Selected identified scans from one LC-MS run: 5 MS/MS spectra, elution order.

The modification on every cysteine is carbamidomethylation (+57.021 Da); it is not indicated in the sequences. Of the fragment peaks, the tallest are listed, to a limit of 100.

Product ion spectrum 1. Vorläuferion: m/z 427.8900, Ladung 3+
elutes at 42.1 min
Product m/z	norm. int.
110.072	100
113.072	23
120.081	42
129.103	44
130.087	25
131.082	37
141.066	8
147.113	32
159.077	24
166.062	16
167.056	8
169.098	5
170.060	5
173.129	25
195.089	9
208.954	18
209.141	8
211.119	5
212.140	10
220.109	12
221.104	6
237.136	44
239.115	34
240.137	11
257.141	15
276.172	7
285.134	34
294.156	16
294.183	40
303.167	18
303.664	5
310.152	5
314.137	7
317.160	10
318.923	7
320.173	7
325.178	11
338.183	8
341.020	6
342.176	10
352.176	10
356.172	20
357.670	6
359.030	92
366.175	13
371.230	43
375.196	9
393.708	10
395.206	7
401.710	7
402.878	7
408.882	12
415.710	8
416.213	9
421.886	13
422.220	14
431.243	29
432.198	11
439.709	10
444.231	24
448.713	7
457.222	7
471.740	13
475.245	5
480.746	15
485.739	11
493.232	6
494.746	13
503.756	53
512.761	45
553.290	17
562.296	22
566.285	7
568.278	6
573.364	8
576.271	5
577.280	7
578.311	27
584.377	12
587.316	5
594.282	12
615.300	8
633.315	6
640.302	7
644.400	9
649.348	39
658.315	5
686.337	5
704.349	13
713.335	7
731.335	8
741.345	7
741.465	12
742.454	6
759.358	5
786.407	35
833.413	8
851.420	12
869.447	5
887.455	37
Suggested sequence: GTVHTHAFHFK (confidence 0.99)
Chemical formula: C60H84N18O14 | Calculated monoisotopic mass: 1280.6414 Da | Measured neutral mass: 1280.648 Da | Stretches of unproven order: none
Peak annotations:
m/z 110.07: imm H
m/z 120.08: imm F
m/z 129.10: y1-H2O
m/z 130.09: y1-NH3
m/z 131.08: a2
m/z 141.07: b2-H2O
m/z 147.11: y1
m/z 159.08: b2
m/z 209.14: VH-CO internal
m/z 211.12: HT-CO internal
m/z 221.10: HT-H2O internal
m/z 237.14: VH internal
m/z 239.12: HT internal
m/z 240.14: b3-H2O
m/z 257.14: FH-CO internal
m/z 276.17: y2-H2O
m/z 285.13: FH internal
m/z 294.18: y2
m/z 310.15: THA internal
m/z 317.16: b6 2+
m/z 320.17: TVH-H2O internal
m/z 325.18: y5 2+
m/z 338.18: TVH internal
m/z 342.18: y8 3+
m/z 356.17: HAF internal
m/z 393.71: y6 2+
m/z 395.21: b4
m/z 408.88: y10 3+
m/z 421.89: p-H2O 3+
m/z 422.22: p-H2O 3+ 13C
m/z 431.24: y3
m/z 444.23: y7 2+
m/z 457.22: THAF internal
m/z 475.25: VHTH internal
m/z 485.74: b9-H2O 2+
m/z 493.23: HAFH internal
m/z 494.75: b9 2+
m/z 503.76: y8-H2O 2+
m/z 512.76: y8 2+
m/z 553.29: y9-H2O 2+
m/z 562.30: y9 2+
m/z 568.28: b10 2+
m/z 578.31: y4
m/z 615.30: b6-H2O
m/z 633.32: b6
m/z 649.35: y5
m/z 686.34: b7-H2O
m/z 704.35: b7
m/z 786.41: y6
m/z 833.41: b8-H2O
m/z 851.42: b8
m/z 869.45: y7-H2O
m/z 887.46: y7

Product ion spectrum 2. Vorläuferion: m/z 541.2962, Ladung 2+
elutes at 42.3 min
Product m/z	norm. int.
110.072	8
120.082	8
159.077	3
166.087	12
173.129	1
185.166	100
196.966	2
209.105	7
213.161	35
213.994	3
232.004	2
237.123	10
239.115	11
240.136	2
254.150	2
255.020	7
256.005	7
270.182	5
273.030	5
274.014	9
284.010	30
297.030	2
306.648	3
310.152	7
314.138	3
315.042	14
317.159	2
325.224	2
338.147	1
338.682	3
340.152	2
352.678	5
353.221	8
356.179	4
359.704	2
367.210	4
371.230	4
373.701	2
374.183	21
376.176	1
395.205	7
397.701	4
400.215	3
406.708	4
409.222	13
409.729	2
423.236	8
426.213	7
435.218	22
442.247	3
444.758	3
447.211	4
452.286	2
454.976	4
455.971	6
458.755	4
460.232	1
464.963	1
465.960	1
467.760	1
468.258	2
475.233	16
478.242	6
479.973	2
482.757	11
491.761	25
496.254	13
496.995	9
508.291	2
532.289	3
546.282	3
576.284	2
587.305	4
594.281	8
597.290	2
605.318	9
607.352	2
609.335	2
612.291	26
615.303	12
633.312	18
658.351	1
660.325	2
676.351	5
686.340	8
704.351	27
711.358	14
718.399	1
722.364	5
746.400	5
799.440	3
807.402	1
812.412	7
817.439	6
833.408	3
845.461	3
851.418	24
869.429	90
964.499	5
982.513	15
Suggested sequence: VLGTVHTHAF (confidence 0.99)
Chemical formula: C50H76N14O13 | Calculated monoisotopic mass: 1080.5716 Da | Measured neutral mass: 1080.578 Da | Stretches of unproven order: none
Peak annotations:
m/z 110.07: imm H
m/z 120.08: imm F
m/z 159.08: GT internal
m/z 166.09: y1
m/z 185.17: a2
m/z 209.11: HA internal
m/z 213.16: b2
m/z 237.12: y2
m/z 239.12: HT internal
m/z 270.18: b3
m/z 306.65: y5 2+
m/z 310.15: THA internal
m/z 353.22: b4-H2O
m/z 356.18: y6 2+
m/z 371.23: b4
m/z 374.18: y3
m/z 376.18: HTH internal
m/z 395.21: GTVH internal
m/z 397.70: y7-H2O 2+
m/z 406.71: y7 2+
m/z 423.24: b8 2+
m/z 426.21: y8-H2O 2+
m/z 435.22: y8 2+
m/z 447.21: HTHA internal
m/z 452.29: b5-H2O
m/z 458.76: b9 2+
m/z 475.23: y4
m/z 482.76: y9-H2O 2+
m/z 491.76: y9 2+
m/z 532.29: p-H2O 2+
m/z 594.28: y5-H2O
m/z 607.35: b6
m/z 612.29: y5
m/z 711.36: y6
m/z 812.41: y7
m/z 845.46: b8
m/z 851.42: y8-H2O
m/z 869.43: y8
m/z 964.50: y9-H2O
m/z 982.51: y9

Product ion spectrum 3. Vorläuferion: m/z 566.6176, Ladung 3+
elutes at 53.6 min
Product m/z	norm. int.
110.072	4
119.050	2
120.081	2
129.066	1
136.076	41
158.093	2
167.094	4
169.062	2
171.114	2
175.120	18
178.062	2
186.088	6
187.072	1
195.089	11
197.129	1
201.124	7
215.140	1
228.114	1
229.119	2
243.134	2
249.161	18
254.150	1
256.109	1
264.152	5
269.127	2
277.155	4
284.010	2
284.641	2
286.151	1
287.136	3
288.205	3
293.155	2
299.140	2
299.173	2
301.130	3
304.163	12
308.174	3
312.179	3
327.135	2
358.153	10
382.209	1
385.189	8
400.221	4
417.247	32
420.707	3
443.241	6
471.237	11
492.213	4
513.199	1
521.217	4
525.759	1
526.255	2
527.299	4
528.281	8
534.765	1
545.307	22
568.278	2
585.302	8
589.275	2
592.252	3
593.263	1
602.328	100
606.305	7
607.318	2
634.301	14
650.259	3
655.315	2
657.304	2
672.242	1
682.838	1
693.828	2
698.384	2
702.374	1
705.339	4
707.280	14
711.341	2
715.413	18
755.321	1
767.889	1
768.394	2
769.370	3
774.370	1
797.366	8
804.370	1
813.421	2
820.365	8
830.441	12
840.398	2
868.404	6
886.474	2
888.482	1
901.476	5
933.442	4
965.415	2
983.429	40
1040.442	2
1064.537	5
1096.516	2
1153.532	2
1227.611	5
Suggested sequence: YLGHYYADLGQLER (confidence 0.99)
Chemical formula: C78H112N20O23 | Calculated monoisotopic mass: 1696.8209 Da | Measured neutral mass: 1696.831 Da | Stretches of unproven order: none
Peak annotations:
m/z 110.07: imm H
m/z 136.08: imm Y
m/z 158.09: y1-NH3
m/z 167.09: GH-CO internal
m/z 171.11: LG internal
m/z 175.12: y1
m/z 186.09: GQ internal
m/z 187.07: AD internal
m/z 195.09: GH internal
m/z 201.12: DL-CO internal
m/z 215.14: LE-CO internal
m/z 229.12: DL internal
m/z 243.13: LE internal
m/z 249.16: a2
m/z 264.15: y4-H2O 2+
m/z 277.16: b2
m/z 286.15: y2-H2O
m/z 287.14: y2-NH3
m/z 293.16: y5-NH3 2+
m/z 299.14: YY-CO internal
m/z 299.17: LGQ internal
m/z 301.13: HY internal
m/z 304.16: y2
m/z 308.17: LGH internal
m/z 327.14: YY internal
m/z 358.15: GHY internal
m/z 400.22: y3-NH3
m/z 417.25: y3
m/z 443.24: a4
m/z 471.24: b4
m/z 513.20: YYAD internal
m/z 521.22: GHYY internal
m/z 527.30: y4-H2O
m/z 528.28: y4-NH3
m/z 545.31: y4
m/z 585.30: y5-NH3
m/z 602.33: y5
m/z 606.31: a5
m/z 634.30: b5
m/z 682.84: y11 2+
m/z 698.38: y6-NH3
m/z 711.34: y12 2+
m/z 715.41: y6
m/z 767.89: y13 2+
m/z 768.39: y13 2+ 13C
m/z 769.37: a6
m/z 797.37: b6
m/z 813.42: y7-NH3
m/z 830.44: y7
m/z 868.40: b7
m/z 901.48: y8
m/z 965.42: b8-H2O
m/z 983.43: b8
m/z 1064.54: y9
m/z 1096.52: b9
m/z 1153.53: b10
m/z 1227.61: y10

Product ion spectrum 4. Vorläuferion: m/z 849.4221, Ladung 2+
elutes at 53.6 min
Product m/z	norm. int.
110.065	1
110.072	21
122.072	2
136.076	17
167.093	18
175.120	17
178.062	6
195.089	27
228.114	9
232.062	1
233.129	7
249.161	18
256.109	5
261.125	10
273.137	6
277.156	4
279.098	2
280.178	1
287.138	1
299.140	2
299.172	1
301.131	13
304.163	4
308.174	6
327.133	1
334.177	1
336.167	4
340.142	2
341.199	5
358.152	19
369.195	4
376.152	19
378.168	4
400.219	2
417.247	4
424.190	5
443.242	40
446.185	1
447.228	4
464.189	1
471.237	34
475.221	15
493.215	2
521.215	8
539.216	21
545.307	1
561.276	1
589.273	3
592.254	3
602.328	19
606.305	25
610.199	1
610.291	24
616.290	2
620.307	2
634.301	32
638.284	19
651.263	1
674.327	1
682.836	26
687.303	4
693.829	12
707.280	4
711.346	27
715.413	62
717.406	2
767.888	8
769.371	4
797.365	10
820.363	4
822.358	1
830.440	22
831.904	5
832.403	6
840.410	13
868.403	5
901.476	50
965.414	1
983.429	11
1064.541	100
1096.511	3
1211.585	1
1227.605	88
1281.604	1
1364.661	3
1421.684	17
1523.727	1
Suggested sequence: YLGHYYADLGQLER (confidence 0.99)
Chemical formula: C78H112N20O23 | Calculated monoisotopic mass: 1696.8209 Da | Measured neutral mass: 1696.830 Da | Stretches of unproven order: none
Peak annotations:
m/z 110.07: imm H
m/z 136.08: imm Y
m/z 167.09: GH-CO internal
m/z 175.12: y1
m/z 195.09: GH internal
m/z 249.16: a2
m/z 273.14: HY-CO internal
m/z 277.16: b2
m/z 287.14: y2-NH3
m/z 299.14: YY-CO internal
m/z 299.17: LGQ internal
m/z 301.13: HY internal
m/z 304.16: y2
m/z 308.17: LGH internal
m/z 327.13: YY internal
m/z 334.18: b3
m/z 358.15: GHY internal
m/z 400.22: y3-NH3
m/z 417.25: y3
m/z 443.24: a4
m/z 471.24: b4
m/z 521.22: GHYY internal
m/z 545.31: y4
m/z 602.33: y5
m/z 606.31: a5
m/z 616.29: b5-H2O
m/z 634.30: b5
m/z 674.33: y11-NH3 2+
m/z 682.84: y11 2+
m/z 711.35: y12 2+
m/z 715.41: y6
m/z 767.89: y13 2+
m/z 769.37: a6
m/z 797.37: b6
m/z 830.44: y7
m/z 840.41: p-H2O 2+
m/z 868.40: b7
m/z 901.48: y8
m/z 965.41: b8-H2O
m/z 983.43: b8
m/z 1064.54: y9
m/z 1096.51: b9
m/z 1227.61: y10
m/z 1281.60: b11
m/z 1364.66: y11
m/z 1421.68: y12
m/z 1523.73: b13

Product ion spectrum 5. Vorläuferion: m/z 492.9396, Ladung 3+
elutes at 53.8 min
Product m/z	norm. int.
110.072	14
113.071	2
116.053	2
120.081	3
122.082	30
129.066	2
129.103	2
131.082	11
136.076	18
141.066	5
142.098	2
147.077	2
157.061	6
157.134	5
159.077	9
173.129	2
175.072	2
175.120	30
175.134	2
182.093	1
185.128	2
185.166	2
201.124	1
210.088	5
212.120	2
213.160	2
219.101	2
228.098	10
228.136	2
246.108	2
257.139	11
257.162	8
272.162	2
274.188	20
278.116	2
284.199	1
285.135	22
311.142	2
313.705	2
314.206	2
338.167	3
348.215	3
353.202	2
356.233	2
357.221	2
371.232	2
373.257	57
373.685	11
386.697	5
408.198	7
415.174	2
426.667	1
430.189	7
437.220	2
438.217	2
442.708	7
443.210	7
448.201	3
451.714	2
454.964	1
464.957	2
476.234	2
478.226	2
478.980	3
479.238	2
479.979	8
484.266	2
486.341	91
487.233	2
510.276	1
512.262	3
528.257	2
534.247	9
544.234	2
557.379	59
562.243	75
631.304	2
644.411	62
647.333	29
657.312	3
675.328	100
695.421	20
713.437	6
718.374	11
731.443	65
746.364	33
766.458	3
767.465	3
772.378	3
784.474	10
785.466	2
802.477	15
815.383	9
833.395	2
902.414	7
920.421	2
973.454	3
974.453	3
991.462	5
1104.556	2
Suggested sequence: HFYGGLASSALVVR (confidence 0.99)
Chemical formula: C68H105N19O18 | Calculated monoisotopic mass: 1475.7885 Da | Measured neutral mass: 1475.797 Da | Stretches of unproven order: H1-F2
Peak annotations:
m/z 110.07: imm H
m/z 120.08: imm F
m/z 131.08: AS-CO internal
m/z 136.08: imm Y
m/z 141.07: AS-H2O internal
m/z 147.08: SS-CO internal
m/z 157.06: SS-H2O internal
m/z 157.13: LA-CO internal
m/z 159.08: AS internal
m/z 175.07: SS internal
m/z 175.12: y1
m/z 185.13: LA internal
m/z 185.17: LV-CO internal
m/z 213.16: LV internal
m/z 228.10: ASS-H2O internal
m/z 228.14: GGL internal
m/z 246.11: ASS internal
m/z 257.14: a2
m/z 257.16: y2-NH3
m/z 272.16: LAS internal
m/z 274.19: y2
m/z 278.12: YGG internal
m/z 284.20: ALV internal
m/z 285.14: b2
m/z 311.14: FY internal
m/z 313.71: y6-H2O 2+
m/z 338.17: b6 2+
m/z 356.23: y3-NH3
m/z 357.22: y7-H2O 2+
m/z 371.23: SALV internal
m/z 373.26: y3
m/z 373.69: b7 2+
m/z 408.20: b8-H2O 2+
m/z 430.19: b3-H2O
m/z 448.20: b3
m/z 451.71: b9-H2O 2+
m/z 486.34: y4
m/z 487.23: b10-H2O 2+
m/z 534.25: a5
m/z 544.23: b5-H2O
m/z 557.38: y5
m/z 562.24: b5
m/z 644.41: y6
m/z 647.33: a6
m/z 657.31: b6-H2O
m/z 675.33: b6
m/z 713.44: y7-H2O
m/z 718.37: a7
m/z 731.44: y7
m/z 746.36: b7
m/z 784.47: y8-H2O
m/z 802.48: y8
m/z 815.38: b8-H2O
m/z 833.40: b8
m/z 902.41: b9-H2O
m/z 920.42: b9
m/z 973.45: b10-H2O
m/z 974.45: b10-H2O 13C
m/z 991.46: b10
m/z 1104.56: b11

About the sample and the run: Organism(s): Homo sapiens. The method of fragmentation was HCD.